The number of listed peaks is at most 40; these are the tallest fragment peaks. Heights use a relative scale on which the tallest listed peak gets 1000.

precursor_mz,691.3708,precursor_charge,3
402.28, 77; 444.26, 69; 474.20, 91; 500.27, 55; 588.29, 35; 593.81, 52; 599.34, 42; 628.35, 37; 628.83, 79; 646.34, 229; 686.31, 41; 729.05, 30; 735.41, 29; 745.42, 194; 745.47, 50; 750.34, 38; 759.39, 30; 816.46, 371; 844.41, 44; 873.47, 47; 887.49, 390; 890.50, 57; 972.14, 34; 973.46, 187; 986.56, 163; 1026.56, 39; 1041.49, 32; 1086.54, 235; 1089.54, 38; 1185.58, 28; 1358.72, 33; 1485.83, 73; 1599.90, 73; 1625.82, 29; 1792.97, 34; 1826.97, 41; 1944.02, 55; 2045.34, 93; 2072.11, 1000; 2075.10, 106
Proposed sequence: [Glu->pyro-Glu]-ESQFLKEELVAAVEDVRK
Chance of being right: 65%
Observed mass: 2071.091 Da
Fragment annotation: y3 402.28; b4 474.20; int(LKEE) 500.27; b11(2+) 628.83; y5 646.34; y6 745.42; y7 816.46; b7 844.41; y8 887.49; b8 973.46; y9 986.56; b9 1086.54; y13 1485.83; y17-NH3 1944.02; precursor 2072.11

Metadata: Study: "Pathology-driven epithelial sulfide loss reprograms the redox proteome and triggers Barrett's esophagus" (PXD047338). Organism of origin: Homo sapiens. Cleaved with trypsin. Instrument used: timsTOF Pro 2.